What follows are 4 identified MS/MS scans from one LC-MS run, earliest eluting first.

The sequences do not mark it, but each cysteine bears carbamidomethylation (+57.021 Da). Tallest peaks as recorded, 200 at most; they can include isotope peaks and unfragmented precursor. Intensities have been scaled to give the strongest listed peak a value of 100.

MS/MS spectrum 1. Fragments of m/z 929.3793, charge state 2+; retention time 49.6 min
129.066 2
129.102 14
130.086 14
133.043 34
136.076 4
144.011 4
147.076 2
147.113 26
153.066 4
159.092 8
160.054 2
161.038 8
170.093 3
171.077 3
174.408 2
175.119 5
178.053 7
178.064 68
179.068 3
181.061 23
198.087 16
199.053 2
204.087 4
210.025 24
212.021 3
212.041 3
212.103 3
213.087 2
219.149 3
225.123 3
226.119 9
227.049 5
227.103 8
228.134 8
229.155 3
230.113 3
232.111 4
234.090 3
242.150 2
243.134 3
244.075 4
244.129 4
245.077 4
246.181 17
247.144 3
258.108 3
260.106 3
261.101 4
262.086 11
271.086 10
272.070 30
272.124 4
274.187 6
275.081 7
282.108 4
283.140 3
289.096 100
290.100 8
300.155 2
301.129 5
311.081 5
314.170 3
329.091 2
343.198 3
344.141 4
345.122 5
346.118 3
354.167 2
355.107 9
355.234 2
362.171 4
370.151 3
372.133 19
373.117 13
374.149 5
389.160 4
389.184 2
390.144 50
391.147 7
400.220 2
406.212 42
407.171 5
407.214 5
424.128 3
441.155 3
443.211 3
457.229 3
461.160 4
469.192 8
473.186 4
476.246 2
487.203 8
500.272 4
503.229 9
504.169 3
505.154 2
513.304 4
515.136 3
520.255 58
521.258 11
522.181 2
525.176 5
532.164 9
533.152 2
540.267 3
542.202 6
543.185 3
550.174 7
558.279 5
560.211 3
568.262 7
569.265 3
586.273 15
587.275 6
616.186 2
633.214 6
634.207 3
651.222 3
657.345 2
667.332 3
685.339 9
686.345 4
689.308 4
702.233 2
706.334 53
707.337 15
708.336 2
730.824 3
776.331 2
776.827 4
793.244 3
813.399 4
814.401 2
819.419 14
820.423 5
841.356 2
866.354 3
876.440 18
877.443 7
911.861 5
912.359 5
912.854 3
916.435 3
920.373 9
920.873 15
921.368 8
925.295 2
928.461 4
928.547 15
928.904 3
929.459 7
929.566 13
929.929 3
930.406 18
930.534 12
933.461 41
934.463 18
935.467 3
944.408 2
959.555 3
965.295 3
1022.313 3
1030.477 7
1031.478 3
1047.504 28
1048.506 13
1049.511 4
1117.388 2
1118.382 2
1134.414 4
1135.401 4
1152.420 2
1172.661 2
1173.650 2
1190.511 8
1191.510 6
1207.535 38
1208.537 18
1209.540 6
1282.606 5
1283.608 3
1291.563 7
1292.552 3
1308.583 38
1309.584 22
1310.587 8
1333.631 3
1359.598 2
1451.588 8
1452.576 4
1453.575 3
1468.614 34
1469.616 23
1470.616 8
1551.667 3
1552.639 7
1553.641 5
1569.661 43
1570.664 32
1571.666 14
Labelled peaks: 147.113: y1+ | 246.181: y2+ | 406.212: y3+ | 520.255: y4+ | 706.334: y5+ | 819.419: y6+ | 876.440: y7+ | 933.461: y8+ | 1047.504: y9+ | 1207.535: y10+ | 1308.583: y11+ | 1468.614: y12+ | 1569.661: y13+ | 289.096: b2+ | 390.144: b3+ | 550.174: b4+ | 651.222: b5+ | 925.295: b7+ | 1152.420: b10+ | 129.102: y1-H2O+ | 130.086: y1-NH3+ | 229.155: y2-NH3+ | 389.184: y3-NH3+ | 503.229: y4-NH3+ | 689.308: y5-NH3+ | 916.435: y8-NH3+ | 1030.477: y9-NH3+ | 1190.511: y10-NH3+ | 1291.563: y11-NH3+ | 1451.588: y12-NH3+ | 1552.639: y13-NH3+ | 776.331: y13-H2O++ | 776.827: y13-NH3++ | 271.086: b2-H2O+ | 272.070: b2-NH3+ | 372.133: b3-H2O+ | 373.117: b3-NH3+ | 532.164: b4-H2O+ | 533.152: b4-NH3+ | 633.214: b5-H2O+ | 793.244: b6-H2O+ | 965.295: b8-NH3+ | 1022.313: b9-NH3+ | 1134.414: b10-H2O+ | 1135.401: b10-NH3+ | 133.043: a1+ | 261.101: a2+ | 522.181: a4+ | 920.373: precursor-H2O++ | 920.873: precursor-NH3++ | 212.103: int QT-H2O | 228.134: int GGL | 230.113: int QT | 232.111: int CV-CO | 234.090: int TC-CO | 244.075: int TC-H2O | 260.106: int CV | 262.086: int TC | 275.081: int CN | 301.129: int WN | 374.149: int NCV | 461.160: int WNC | 159.092: imm(W) | 290.100: b2+ M+1 | 391.147: b3+ M+1 | 407.214: y3+ M+1 | 521.258: y4+ M+1 | 707.337: y5+ M+1 | 708.336: y5+ M+2 | 820.423: y6+ M+1 | 877.443: y7+ M+1 | 921.368: precursor-NH3++ M+1 | 934.463: y8+ M+1 | 935.467: y8+ M+2 | 1031.478: y9-NH3+ M+1 | 1048.506: y9+ M+1 | 1049.511: y9+ M+2 | 1191.510: y10-NH3+ M+1 | 1208.537: y10+ M+1 | 1209.540: y10+ M+2 | 1309.584: y11+ M+1 | 1310.587: y11+ M+2 | 1469.616: y12+ M+1 | 1470.616: y12+ M+2 | 1553.641: y13-NH3+ M+1 | 1570.664: y13+ M+1 | 1571.666: y13+ M+2
Putative peptide: CQTCTCNGGLWNCVK - 0.99
Modified residues: only the fixed ones
Monoisotopic mass: 1856.7426 Da
Taxon: Porites lobata
Measured neutral mass: 1856.744 Da

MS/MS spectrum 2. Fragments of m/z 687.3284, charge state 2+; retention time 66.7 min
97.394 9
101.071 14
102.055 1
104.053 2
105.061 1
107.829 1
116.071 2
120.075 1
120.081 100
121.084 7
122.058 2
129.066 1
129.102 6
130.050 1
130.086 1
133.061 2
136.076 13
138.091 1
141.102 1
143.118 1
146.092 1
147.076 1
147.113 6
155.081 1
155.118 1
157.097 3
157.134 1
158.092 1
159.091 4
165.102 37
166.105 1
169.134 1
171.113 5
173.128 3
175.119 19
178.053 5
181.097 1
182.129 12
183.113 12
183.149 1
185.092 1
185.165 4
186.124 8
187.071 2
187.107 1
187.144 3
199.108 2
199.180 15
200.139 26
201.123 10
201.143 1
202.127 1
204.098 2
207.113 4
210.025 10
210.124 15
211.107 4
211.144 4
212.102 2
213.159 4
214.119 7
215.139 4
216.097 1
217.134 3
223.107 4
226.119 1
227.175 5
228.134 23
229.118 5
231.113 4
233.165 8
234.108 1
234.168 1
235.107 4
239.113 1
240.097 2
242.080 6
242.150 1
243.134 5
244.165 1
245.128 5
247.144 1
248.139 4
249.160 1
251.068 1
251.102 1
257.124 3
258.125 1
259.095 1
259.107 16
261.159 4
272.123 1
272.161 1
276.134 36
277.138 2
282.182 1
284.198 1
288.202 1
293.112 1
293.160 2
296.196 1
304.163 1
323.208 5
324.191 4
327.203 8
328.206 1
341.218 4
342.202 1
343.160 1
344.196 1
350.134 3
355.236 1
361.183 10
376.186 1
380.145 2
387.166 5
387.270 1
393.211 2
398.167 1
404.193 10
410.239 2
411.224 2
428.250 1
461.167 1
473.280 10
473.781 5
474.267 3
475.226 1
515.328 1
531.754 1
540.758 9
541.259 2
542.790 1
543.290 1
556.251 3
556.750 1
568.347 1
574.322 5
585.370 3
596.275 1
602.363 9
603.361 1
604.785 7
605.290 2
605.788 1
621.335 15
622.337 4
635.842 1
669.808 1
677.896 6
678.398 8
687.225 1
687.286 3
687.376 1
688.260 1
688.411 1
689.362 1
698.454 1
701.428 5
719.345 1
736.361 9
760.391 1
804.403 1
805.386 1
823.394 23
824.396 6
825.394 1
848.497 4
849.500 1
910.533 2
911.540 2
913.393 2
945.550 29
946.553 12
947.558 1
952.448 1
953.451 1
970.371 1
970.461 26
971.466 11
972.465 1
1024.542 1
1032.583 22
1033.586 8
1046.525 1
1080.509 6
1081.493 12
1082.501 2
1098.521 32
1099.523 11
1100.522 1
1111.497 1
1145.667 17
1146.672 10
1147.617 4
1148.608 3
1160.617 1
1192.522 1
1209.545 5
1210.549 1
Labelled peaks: 175.119: y1+ | 304.163: y2+ | 361.183: y3+ | 474.267: y4+ | 621.335: y5+ | 736.361: y6+ | 823.394: y7+ | 970.461: y8+ | 1098.521: y9+ | 276.134: b2+ | 404.193: b3+ | 158.092: y1-NH3+ | 805.386: y7-H2O+ | 952.448: y8-H2O+ | 1080.509: y9-H2O+ | 1081.493: y9-NH3+ | 540.758: y9-H2O++ | 1209.545: y10-NH3+ | 604.785: y10-H2O++ | 259.107: b2-NH3+ | 387.166: b3-NH3+ | 248.139: a2+ | 143.118: int LG-CO | 171.113: int LG | 187.071: int GE | 207.113: int FS-CO | 233.165: int FL-CO | 235.107: int FS | 257.124: int QQ | 261.159: int FL | 350.134: int FSD | 376.186: int DFL | 101.071: imm(Q) | 102.055: imm(E) | 120.081: imm(F) | 121.084: imm(F) M+1 | 234.168: int FL-CO M+1 | 258.125: int QQ M+1 | 277.138: b2+ M+1 | 541.259: y9-H2O++ M+1 | 605.290: y10-H2O++ M+1 | 605.788: y10-H2O++ M+2 | 622.337: y5+ M+1 | 824.396: y7+ M+1 | 825.394: y7+ M+2 | 953.451: y8-H2O+ M+1 | 971.466: y8+ M+1 | 972.465: y8+ M+2 | 1082.501: y9-NH3+ M+1 | 1099.523: y9+ M+1 | 1100.522: y9+ M+2 | 1210.549: y10-NH3+ M+1
Putative peptide: FQQFSDFLGER - 0.99
Modified residues: none
Monoisotopic mass: 1372.6412 Da
Taxon: Porites lobata
Measured neutral mass: 1372.642 Da

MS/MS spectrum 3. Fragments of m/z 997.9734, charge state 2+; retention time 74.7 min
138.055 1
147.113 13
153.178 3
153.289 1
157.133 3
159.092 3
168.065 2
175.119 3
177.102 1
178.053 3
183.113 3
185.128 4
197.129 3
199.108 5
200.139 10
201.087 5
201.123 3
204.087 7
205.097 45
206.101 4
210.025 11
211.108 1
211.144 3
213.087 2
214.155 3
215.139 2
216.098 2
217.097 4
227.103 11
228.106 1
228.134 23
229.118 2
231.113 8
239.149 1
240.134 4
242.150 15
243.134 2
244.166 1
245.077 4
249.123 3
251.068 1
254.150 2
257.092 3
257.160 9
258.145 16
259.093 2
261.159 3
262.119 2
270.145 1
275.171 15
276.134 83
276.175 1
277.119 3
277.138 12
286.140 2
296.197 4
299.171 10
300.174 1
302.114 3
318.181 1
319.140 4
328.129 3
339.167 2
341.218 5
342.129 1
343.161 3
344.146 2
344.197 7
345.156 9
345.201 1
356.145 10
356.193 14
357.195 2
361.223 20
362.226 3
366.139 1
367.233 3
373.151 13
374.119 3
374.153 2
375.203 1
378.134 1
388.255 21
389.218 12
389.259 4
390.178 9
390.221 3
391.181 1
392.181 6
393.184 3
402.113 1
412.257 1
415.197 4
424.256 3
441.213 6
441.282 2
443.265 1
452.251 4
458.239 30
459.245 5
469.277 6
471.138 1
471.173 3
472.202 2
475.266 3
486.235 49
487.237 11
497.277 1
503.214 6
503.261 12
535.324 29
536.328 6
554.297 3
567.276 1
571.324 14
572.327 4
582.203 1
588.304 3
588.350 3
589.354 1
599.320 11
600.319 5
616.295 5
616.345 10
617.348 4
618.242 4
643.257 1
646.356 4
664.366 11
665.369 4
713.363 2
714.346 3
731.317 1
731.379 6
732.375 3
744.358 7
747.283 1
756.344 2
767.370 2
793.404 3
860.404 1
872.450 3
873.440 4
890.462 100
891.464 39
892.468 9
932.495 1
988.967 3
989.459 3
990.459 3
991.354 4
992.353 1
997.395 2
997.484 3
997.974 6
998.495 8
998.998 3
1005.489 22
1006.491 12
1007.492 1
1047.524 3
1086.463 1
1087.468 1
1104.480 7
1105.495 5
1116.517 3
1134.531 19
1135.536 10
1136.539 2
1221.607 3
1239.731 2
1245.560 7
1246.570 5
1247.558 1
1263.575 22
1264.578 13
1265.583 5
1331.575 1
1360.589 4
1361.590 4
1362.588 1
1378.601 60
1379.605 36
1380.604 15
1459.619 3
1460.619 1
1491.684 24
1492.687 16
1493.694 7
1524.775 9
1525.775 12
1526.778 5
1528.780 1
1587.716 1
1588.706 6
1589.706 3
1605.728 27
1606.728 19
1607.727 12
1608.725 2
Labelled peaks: 147.113: y1+ | 275.171: y2+ | 388.255: y3+ | 535.324: y4+ | 664.366: y5+ | 793.404: y6+ | 890.462: y7+ | 1005.489: y8+ | 1134.531: y9+ | 1263.575: y10+ | 1378.601: y11+ | 1491.684: y12+ | 1605.728: y13+ | 205.097: b2+ | 276.134: b3+ | 389.218: b4+ | 503.261: b5+ | 616.345: b6+ | 731.379: b7+ | 1104.480: b10+ | 1459.619: b13+ | 257.160: y2-H2O+ | 258.145: y2-NH3+ | 646.356: y5-H2O+ | 872.450: y7-H2O+ | 873.440: y7-NH3+ | 1116.517: y9-H2O+ | 1245.560: y10-H2O+ | 1360.589: y11-H2O+ | 1587.716: y13-H2O+ | 486.235: b5-NH3+ | 599.320: b6-NH3+ | 713.363: b7-H2O+ | 714.346: b7-NH3+ | 177.102: a2+ | 361.223: a4+ | 475.266: a5+ | 588.350: a6+ | 988.967: precursor-NH3++ | 157.133: int AL-CO | 185.128: int AL | 199.108: int PE-CO | 200.139: int LN-CO | 201.123: int LD-CO | 213.087: int DP | 214.155: int LQ-CO | 227.103: int PE | 228.134: int LN | 229.118: int LD | 242.150: int LQ | 245.077: int DE | 249.123: int EF-CO | 259.093: int EE | 261.159: int FL | 277.119: int EF | 299.171: int ALN | 341.218: int LNL | 342.129: int EDP | 343.161: int NLD | 356.145: int PEE | 356.193: int GALN | 374.119: int DEE | 412.257: int ALNL | 471.173: int EEDP | 472.202: int NLDE | 503.214: int PEEF | 616.295: int PEEFL | 744.358: int PEEFLQ | 206.101: b2+ M+1 | 228.106: int PE M+1 | 276.175: y2+ M+1 | 277.138: b3+ M+1 | 300.174: int ALN M+1 | 357.195: int GALN M+1 | 362.226: a4+ M+1 | 389.259: y3+ M+1 | 390.221: b4+ M+1 | 487.237: b5-NH3+ M+1 | 536.328: y4+ M+1 | 589.354: a6+ M+1 | 600.319: b6-NH3+ M+1 | 617.348: b6+ M+1 | 665.369: y5+ M+1 | 891.464: y7+ M+1 | 892.468: y7+ M+2 | 1006.491: y8+ M+1 | 1007.492: y8+ M+2 | 1135.536: y9+ M+1 | 1136.539: y9+ M+2 | 1246.570: y10-H2O+ M+1 | 1264.578: y10+ M+1 | 1265.583: y10+ M+2 | 1361.590: y11-H2O+ M+1 | 1362.588: y11-H2O+ M+2 | 1379.605: y11+ M+1 | 1380.604: y11+ M+2 | 1460.619: b13+ M+1 | 1492.687: y12+ M+1 | 1493.694: y12+ M+2 | 1588.706: y13-H2O+ M+1 | 1589.706: y13-H2O+ M+2 | 1606.728: y13+ M+1 | 1607.727: y13+ M+2 | 1608.725: y13+ M+3
Putative peptide: FGALNLDEEDPEEFLQK isolated at M+1 - 0.99
Modified residues: none
Monoisotopic mass: 1992.9317 Da
Taxon: Porites lobata
Measured neutral mass: 1993.932 Da (M+1 peak)

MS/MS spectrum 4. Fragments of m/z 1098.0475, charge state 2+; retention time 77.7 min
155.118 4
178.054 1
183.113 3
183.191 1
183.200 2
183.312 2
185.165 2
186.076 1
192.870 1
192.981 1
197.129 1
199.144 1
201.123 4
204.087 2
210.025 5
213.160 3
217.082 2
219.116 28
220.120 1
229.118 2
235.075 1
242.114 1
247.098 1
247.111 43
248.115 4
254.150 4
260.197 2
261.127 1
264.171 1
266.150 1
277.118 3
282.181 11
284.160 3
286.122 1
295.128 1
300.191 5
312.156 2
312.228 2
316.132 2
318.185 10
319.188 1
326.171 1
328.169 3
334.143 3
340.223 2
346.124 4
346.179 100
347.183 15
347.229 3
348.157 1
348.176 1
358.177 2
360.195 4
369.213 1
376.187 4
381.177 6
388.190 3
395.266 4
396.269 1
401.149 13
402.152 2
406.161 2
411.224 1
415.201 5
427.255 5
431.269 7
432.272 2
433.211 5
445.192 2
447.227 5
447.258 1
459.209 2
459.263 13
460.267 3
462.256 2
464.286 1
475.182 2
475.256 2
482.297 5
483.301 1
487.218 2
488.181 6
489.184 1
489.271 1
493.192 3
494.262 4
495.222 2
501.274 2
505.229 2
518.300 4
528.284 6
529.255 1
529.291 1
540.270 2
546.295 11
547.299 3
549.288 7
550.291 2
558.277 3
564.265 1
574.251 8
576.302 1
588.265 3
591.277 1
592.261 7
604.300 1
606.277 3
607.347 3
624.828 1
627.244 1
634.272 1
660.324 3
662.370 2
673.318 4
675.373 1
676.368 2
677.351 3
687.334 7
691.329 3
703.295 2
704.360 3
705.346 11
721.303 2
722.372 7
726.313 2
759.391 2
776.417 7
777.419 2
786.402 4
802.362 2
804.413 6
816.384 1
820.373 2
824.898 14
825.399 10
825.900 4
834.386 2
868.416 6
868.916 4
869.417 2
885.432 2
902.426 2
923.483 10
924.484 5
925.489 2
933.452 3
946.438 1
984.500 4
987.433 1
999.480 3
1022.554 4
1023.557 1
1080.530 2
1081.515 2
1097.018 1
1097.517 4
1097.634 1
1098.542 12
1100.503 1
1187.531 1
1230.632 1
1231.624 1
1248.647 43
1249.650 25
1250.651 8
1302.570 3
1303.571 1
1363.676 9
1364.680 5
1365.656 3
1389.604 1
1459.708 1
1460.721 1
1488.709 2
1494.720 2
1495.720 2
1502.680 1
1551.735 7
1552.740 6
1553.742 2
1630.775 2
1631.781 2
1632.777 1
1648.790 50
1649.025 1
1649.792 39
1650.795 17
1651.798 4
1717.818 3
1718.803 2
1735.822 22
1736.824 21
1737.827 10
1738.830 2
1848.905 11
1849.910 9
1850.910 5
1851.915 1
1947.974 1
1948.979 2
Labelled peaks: 260.197: y2+ | 347.229: y3+ | 462.256: y4+ | 549.288: y5+ | 662.370: y6+ | 776.417: y7+ | 923.483: y8+ | 1022.554: y9+ | 576.302: y10++ | 1248.647: y11+ | 624.828: y11++ | 1363.676: y12+ | 1494.720: y13+ | 1551.735: y14+ | 1648.790: y15+ | 824.898: y15++ | 1735.822: y16+ | 868.416: y16++ | 1848.905: y17+ | 1947.974: y18+ | 247.111: b2+ | 346.179: b3+ | 459.263: b4+ | 546.295: b5+ | 946.438: b9+ | 759.391: y7-NH3+ | 1230.632: y11-H2O+ | 1231.624: y11-NH3+ | 1630.775: y15-H2O+ | 816.384: y15-NH3++ | 1717.818: y16-H2O+ | 183.113: b2-CH4SO+ | 282.181: b3-CH4SO+ | 328.169: b3-H2O+ | 395.266: b4-CH4SO+ | 482.297: b5-CH4SO+ | 528.284: b5-H2O+ | 219.116: a2+ | 318.185: a3+ | 431.269: a4+ | 518.300: a5+ | 185.165: int VI-CO | 199.144: int VV | 201.123: int IS | 213.160: int VI | 229.118: int EV | 242.114: int SPG | 286.122: int PGM | 300.191: int VIS | 312.228: int VVI | 326.171: int PEV | 358.177: int EVF-H2O | 376.187: int EVF | 401.149: int PGMD | 627.244: int PGMDPE | 220.120: a2+ M+1 | 248.115: b2+ M+1 | 319.188: a3+ M+1 | 347.183: b3+ M+1 | 396.269: b4-CH4SO+ M+1 | 402.152: int PGMD M+1 | 432.272: a4+ M+1 | 460.267: b4+ M+1 | 483.301: b5-CH4SO+ M+1 | 529.291: b5-H2O+ M+1 | 547.299: b5+ M+1 | 550.291: y5+ M+1 | 777.419: y7+ M+1 | 825.399: y15++ M+1 | 825.900: y15++ M+2 | 868.916: y16++ M+1 | 869.417: y16++ M+2 | 924.484: y8+ M+1 | 925.489: y8+ M+2 | 1023.557: y9+ M+1 | 1249.650: y11+ M+1 | 1250.651: y11+ M+2 | 1364.680: y12+ M+1 | 1495.720: y13+ M+1 | 1552.740: y14+ M+1 | 1553.742: y14+ M+2 | 1631.781: y15-H2O+ M+1 | 1632.777: y15-H2O+ M+2 | 1649.792: y15+ M+1 | 1650.795: y15+ M+2 | 1651.798: y15+ M+3 | 1736.824: y16+ M+1 | 1737.827: y16+ M+2 | 1738.830: y16+ M+3 | 1849.910: y17+ M+1 | 1850.910: y17+ M+2 | 1851.915: y17+ M+3 | 1948.979: y18+ M+1
Putative peptide: M(ox)VVISPGMDPEVFNLSDSLK isolated at M+1 - 0.99
Modified residues: oxidation on M1
Monoisotopic mass: 2193.0697 Da
Taxon: Porites lobata
Measured neutral mass: 2194.080 Da (M+1 peak)

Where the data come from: Species: Porites lobata. Sample details: material: coral fragment; extract: host S9 post-mitochondrial protein fraction, tryptic digest. Cleaved with trypsin. Instrument = Q Exactive; fragmentation = HCD.